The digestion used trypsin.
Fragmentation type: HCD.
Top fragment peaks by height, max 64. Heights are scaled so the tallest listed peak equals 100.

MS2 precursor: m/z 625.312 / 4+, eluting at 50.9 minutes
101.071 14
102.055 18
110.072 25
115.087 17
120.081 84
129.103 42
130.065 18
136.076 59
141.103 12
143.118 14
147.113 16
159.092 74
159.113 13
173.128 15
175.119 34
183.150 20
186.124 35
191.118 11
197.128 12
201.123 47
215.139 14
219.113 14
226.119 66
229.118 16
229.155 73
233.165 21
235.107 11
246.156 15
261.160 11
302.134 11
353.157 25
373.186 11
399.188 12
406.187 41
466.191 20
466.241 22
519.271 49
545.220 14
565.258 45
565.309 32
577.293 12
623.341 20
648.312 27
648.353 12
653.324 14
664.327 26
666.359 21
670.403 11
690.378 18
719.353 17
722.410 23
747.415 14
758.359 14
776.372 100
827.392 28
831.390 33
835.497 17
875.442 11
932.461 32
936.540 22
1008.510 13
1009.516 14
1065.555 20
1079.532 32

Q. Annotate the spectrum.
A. y1 +R (175.12), y2 +A (246.16), y3 +C(cam) (406.19), y4 +I (519.27), y5 +E (648.31), y6 +A (719.35), y7 +G (776.37), y8 +V (875.44), y9 +G (932.46), y10 +F (1079.53), b3 +TNH (353.16), b4 +L (466.24), b5 +V (565.31), b6 +T (666.36), b10 (1008.51), y7-H2O (758.36), b7-H2O (747.42), internal VT-CO (173.13), internal VT (201.12), internal PQ (226.12), internal VE (229.12), internal PQF (373.19), Imm-Q (101.07), Imm-E (102.06), Imm-H (110.07), Imm-F (120.08), Imm-W (159.09), b10 M+1 (1009.52)

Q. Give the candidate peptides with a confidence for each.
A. TNHLVTVEGGWPQFGVGAEIC(cam)AR [high, 99%]

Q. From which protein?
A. Pyruvate dehydrogenase E1 component subunit beta, mitochondrial (PDHB, P11177, Homo sapiens), residues 286 to 308.

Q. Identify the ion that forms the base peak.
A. The annotation at m/z 776.372 is y7, which stands for the last 7 residues (GAEICAR), charge 1+.

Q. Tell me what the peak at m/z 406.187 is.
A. For m/z 406.187, the assignment is y3: the last 3 residues (CAR), charge 1+.